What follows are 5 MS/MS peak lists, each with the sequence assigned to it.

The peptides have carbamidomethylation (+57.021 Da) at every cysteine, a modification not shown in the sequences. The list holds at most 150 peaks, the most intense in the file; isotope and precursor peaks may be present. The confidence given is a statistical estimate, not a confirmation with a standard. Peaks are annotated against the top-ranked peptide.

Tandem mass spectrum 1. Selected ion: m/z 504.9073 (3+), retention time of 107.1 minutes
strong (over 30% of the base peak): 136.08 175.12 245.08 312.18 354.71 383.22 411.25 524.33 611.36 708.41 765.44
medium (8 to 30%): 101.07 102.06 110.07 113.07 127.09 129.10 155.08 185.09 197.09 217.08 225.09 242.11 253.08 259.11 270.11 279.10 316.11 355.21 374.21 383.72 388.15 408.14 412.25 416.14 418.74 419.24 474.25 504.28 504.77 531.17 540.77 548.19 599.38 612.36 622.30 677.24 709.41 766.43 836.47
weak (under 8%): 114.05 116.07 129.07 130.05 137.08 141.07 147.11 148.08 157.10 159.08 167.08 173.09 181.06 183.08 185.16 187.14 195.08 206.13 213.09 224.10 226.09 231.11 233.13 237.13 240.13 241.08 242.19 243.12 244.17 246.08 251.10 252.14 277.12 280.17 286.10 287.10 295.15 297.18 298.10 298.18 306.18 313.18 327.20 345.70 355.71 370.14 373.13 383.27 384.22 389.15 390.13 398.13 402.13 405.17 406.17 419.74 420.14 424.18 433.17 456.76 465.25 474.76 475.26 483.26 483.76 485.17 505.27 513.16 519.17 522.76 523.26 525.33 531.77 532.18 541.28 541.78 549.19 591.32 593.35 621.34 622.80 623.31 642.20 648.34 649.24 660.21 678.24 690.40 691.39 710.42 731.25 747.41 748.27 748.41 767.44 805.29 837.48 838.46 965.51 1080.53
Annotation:
mz,ion
175.12,y1 +R
312.18,y2 +H
411.25,y3 +V
206.13,y3(2+)
524.33,y4 +I
611.36,y5 +S
306.18,y5(2+)
708.41,y6 +P
354.71,y6(2+)
765.44,y7 +G
383.22,y7(2+)
836.47,y8 +A
418.74,y8(2+)
965.51,y9 +E
483.26,y9(2+)
1080.53,y10 +D
540.77,y10(2+)
622.30,y11(2+) +Y
141.07,b1 +[+43.0058]-P
270.11,b2 +E
433.17,b3 +Y
548.19,b4 +D
677.24,b5 +E
748.27,b6 +A
805.29,b7 +G
295.15,y2-17
593.35,y5-18
297.18,y5-18(2+)
690.40,y6-18
691.39,y6-17
345.70,y6-18(2+)
374.21,y7-18(2+)
474.25,y9-18(2+)
531.77,y10-18(2+)
113.07,a1
242.11,a2
405.17,a3
649.24,a5
101.07,int AG-28
127.09,int GP-28
129.07,int AG
155.08,int GP
157.10,int PS-28
167.08,int PS-18
185.09,int PS
217.08,int DE-28
237.13,int VH
245.08,int DE
251.10,int YD-28
279.10,int YD
280.17,int PSI-18
298.10,int DEA-18
298.18,int PSI
316.11,int DEA
373.13,int DEAG
390.13,int EYD-18
408.14,int EYD
102.06,Imm-E
110.07,Imm-H
136.08,Imm-Y
137.08,Imm-Y+i
243.12,a2+i
246.08,int DE+i
313.18,y2+i
355.21,y6(2+)+i
355.71,y6(2+)+2i
383.72,y7(2+)+i
384.22,y7(2+)+2i
412.25,y3+i
419.24,y8(2+)+i
419.74,y8(2+)+2i
474.76,y9-18(2+)+i
475.26,y9-18(2+)+2i
483.76,y9(2+)+i
525.33,y4+i
541.28,y10(2+)+i
541.78,y10(2+)+2i
549.19,b4+i
612.36,y5+i
622.80,y11(2+)+i
678.24,b5+i
709.41,y6+i
710.42,y6+2i
766.43,y7+i
767.44,y7+2i
837.48,y8+i
Putative IDs:
* [+43.0058]-PEYDEAGPSIVHR (99%)
Mods: carbamylation on the N-terminus
Share of listed intensity explained: 77%
Bonds covered: 12 of 12
Protein's organism: Homo sapiens
Measured neutral mass: 1511.700 Da

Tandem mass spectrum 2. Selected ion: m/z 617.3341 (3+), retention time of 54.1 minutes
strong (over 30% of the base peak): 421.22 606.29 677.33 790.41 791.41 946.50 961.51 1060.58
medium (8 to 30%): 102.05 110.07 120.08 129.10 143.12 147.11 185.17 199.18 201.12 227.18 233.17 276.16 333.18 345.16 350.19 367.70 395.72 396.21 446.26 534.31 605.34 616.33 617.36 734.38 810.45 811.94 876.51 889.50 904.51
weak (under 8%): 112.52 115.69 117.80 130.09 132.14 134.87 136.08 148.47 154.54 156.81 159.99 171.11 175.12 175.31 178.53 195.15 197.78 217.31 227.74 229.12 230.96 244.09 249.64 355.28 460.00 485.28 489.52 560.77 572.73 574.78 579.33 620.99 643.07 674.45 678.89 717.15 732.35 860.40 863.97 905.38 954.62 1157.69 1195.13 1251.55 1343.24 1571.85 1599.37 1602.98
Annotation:
mz,ion
147.11,y1 +K
276.16,y2 +E
333.18,y3 +G
446.26,y4 +I
606.29,y5 +C
677.33,y6 +A
790.41,y7 +I
395.72,y7(2+)
889.50,y8 +V
946.50,y9 +G
350.19,b3 +[+42.0106]-VAH
421.22,b4 +A
534.31,b5 +L
605.34,b6 +A
734.38,b7 +E
367.70,b7(2+)
791.41,b8 +G
396.21,b8(2+)
961.51,b10 +LG
1060.58,b11 +V
129.10,y1-18
130.09,y1-17
810.45,y16-18(2+)
143.12,int GL-28
171.11,int GL
345.16,int IAC
102.05,Imm-E
110.07,Imm-H
Putative IDs:
* [+42.0106]-VAHALAEGLGVIACIGEK (99%)
Mods: acetylation on the N-terminus
Share of listed intensity explained: 66%
Bonds covered: 15 of 17
Protein's organism: Homo sapiens
Measured neutral mass: 1848.980 Da

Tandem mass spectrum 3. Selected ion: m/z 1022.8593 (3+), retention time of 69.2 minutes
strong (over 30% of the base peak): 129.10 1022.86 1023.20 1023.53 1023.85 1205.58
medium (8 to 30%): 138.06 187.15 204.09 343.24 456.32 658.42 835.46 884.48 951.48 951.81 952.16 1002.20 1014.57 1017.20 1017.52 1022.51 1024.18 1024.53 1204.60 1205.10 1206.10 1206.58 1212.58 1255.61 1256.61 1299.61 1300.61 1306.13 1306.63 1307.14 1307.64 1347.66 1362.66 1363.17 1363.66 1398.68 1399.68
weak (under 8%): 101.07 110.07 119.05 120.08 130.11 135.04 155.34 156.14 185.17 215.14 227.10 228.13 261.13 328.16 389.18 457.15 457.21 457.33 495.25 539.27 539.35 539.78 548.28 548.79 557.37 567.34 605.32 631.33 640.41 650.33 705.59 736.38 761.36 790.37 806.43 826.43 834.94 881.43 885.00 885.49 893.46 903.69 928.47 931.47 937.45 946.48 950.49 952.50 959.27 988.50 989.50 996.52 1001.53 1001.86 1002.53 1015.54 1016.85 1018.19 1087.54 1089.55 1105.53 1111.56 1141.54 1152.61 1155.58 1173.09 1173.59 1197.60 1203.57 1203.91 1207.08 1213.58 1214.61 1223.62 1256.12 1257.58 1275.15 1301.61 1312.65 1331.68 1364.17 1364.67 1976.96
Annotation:
mz,ion
650.33,y5
806.43,y7 +GV
893.46,y8 +S
1141.54,y10 +TM[+15.9949]
1212.58,y11 +A
1299.61,y12 +S
1398.68,y13 +V
1205.10,y22(2+)
1255.61,y23(2+) +T
1306.13,y24(2+) +T
1362.66,y25(2+) +L
951.48,y26(3+) +K
215.14,b2 +TL
343.24,b3 +K
456.32,b4 +L
557.37,b5 +T
658.42,b6 +T
834.94,b15(2+)
884.48,b16(2+) +V
1173.09,y22-64(2+)
539.35,b5-18
640.41,b6-18
826.43,b15-17(2+)
187.15,a2
1001.53,precursor-64(3+)
1016.85,precursor-18(3+)
1017.20,precursor-17(3+)
1022.86,precursor(3+)
110.07,Imm-H
457.33,b4+i
951.81,y26(3+)+i
952.16,y26(3+)+2i
952.50,y26(3+)+3i
1001.86,precursor-64(3+)+i
1002.20,precursor-64(3+)+2i
1002.53,precursor-64(3+)+3i
1017.52,precursor-17(3+)+i
1023.20,precursor(3+)+i
1023.53,precursor(3+)+2i
1023.85,precursor(3+)+3i
1173.59,y22-64(2+)+i
1213.58,y11+i
1300.61,y12+i
1301.61,y12+2i
1306.63,y24(2+)+i
1307.14,y24(2+)+2i
1307.64,y24(2+)+3i
1363.17,y25(2+)+i
1363.66,y25(2+)+2i
1364.17,y25(2+)+3i
1399.68,y13+i
Putative IDs:
* TLKLTTPTYGDLNHLVSATM[+15.9949]SGVTTCLR (90%)
Mods: oxidation on M20
Share of listed intensity explained: 62%
Bonds covered: 12 of 27
Measured neutral mass: 3065.556 Da

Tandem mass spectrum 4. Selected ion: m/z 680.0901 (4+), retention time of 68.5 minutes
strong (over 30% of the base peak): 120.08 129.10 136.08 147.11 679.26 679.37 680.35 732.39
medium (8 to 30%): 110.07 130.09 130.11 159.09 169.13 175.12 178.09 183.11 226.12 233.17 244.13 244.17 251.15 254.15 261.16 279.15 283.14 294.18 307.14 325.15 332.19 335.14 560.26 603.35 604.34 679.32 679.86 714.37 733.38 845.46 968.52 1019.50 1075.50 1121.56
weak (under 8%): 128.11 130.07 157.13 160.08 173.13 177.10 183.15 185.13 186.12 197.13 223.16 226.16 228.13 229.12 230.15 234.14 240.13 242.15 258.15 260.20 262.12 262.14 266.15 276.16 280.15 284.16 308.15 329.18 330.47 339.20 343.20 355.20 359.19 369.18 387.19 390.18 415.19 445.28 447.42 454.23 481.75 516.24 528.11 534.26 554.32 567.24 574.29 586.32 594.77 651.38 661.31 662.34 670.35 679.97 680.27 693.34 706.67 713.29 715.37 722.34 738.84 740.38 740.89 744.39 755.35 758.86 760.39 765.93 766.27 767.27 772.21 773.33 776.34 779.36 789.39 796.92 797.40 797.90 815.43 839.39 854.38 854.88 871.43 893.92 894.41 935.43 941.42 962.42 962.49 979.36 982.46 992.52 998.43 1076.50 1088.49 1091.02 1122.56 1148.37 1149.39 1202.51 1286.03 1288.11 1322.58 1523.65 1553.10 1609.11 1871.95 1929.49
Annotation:
mz,ion
147.11,y1 +K
261.16,y2 +N
332.19,y3 +A
445.28,y4 +L
603.35,y6 +GT
732.39,y7 +E
845.46,y8 +I
992.52,y9 +F
1121.56,y10 +E
740.38,y13(2+) +TEK
796.92,y14(2+) +L
129.10,y1-18
130.09,y1-17
244.13,y2-17
586.32,y6-17
714.37,y7-18
335.14,b2-18
1322.58,b11-17
661.31,b11-18(2+)
854.38,b14-18(2+)
854.88,b14-17(2+)
178.09,a1
325.15,a2
343.20,int GTLA
359.19,int TEK
369.18,int EKE-18
387.19,int EKE
415.19,int GKND
534.26,int EKEF
120.08,Imm-F
136.08,Imm-Y
130.11,y1-18+i
715.37,y7-18+i
740.89,y13(2+)+i
1122.56,y10+i
Putative IDs:
* [+42.0106]-YFGKNDDDKLTEKEFIEGTLANK (90%)
Mods: acetylation on the N-terminus
Share of listed intensity explained: 33%
Bonds covered: 11 of 22
Protein's organism: Homo sapiens
Measured neutral mass: 2716.331 Da

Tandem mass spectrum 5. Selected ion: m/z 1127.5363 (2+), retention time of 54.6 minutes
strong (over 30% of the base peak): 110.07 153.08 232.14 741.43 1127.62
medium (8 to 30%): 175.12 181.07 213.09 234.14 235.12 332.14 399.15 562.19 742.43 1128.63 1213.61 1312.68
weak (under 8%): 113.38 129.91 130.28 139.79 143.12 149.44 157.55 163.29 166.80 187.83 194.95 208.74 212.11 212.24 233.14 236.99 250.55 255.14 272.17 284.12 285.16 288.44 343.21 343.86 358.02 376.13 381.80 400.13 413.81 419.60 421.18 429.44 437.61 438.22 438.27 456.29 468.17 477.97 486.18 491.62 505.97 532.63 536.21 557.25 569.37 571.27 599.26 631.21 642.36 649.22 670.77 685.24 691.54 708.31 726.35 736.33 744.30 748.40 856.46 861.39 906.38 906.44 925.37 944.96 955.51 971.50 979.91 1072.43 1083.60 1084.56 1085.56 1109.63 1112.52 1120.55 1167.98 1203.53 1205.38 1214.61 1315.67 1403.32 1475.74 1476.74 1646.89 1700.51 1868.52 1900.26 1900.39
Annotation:
mz,ion
175.12,y1 +R
272.17,y2 +P
343.21,y3 +A
456.29,y4 +I
642.36,y6 +GE
741.43,y7 +V
856.46,y8 +D
955.51,y9 +V
1084.56,y10 +E
1213.61,y11 +E
1312.68,y12 +V
1475.74,y13 +Y
181.07,b1 +[+43.0058]-H
255.14,y2-17
153.08,a1
284.12,int PDA
399.15,int PDAD
486.18,int PDADS
599.26,int PDADSL
110.07,Imm-H
742.43,y7+i
1085.56,y10+i
1214.61,y11+i
1476.74,y13+i
Putative IDs:
* [+43.0058]-HPDADSLYVEEVDVGEIAPR (99%)
Mods: carbamylation on the N-terminus
Share of listed intensity explained: 36%
Bonds covered: 13 of 19
Protein's organism: Homo sapiens
Measured neutral mass: 2253.058 Da

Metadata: The sample was sourced from Homo sapiens. Digestion: trypsin. Precursors were fragmented using HCD.